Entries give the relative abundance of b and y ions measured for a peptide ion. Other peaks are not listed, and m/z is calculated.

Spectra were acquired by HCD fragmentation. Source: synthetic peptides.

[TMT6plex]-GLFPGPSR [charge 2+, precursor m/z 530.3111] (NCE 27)
(175.119) 37 (y1+)
(287.192) 7 (b1+)
(359.204) 3 (y3+)
(400.276) 23 (b2+)
(513.278) 38 (y5+)
(547.344) 100 (b3+)
(644.397) 3 (b4+)
(660.346) 14 (y6+)
(701.418) 34 (b5+)
(773.430) 5 (y7+)
(885.503) 19 (b7+)

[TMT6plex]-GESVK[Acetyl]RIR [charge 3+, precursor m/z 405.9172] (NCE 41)
(175.119) 100 (y1+)
(287.192) 35 (b1+)
(288.203) 37 (y2+)
(400.759) 17 (y6++)
(416.234) 88 (b2+)
(464.774) 9 (b6++)
(465.280) 8 (y7++)
(503.266) 76 (b3+)
(602.335) 10 (b4+)

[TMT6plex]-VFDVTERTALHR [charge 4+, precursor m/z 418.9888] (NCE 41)
(156.593) 4 (y2++)
(175.119) 78 (y1+)
(213.135) 3 (y3++)
(299.177) 2 (y5++)
(312.178) 22 (y2+)
(329.239) 95 (b1+)
(425.262) 13 (y3+)
(441.749) 12 (y7++)
(476.307) 43 (b2+)
(492.273) 41 (y8++)
(496.299) 10 (y4+)
(538.801) 2 (b7++)
(541.807) 9 (y9++)
(589.324) 2 (b8++)
(591.334) 100 (b3+)
(597.347) 24 (y5+)
(599.320) 2 (y10++)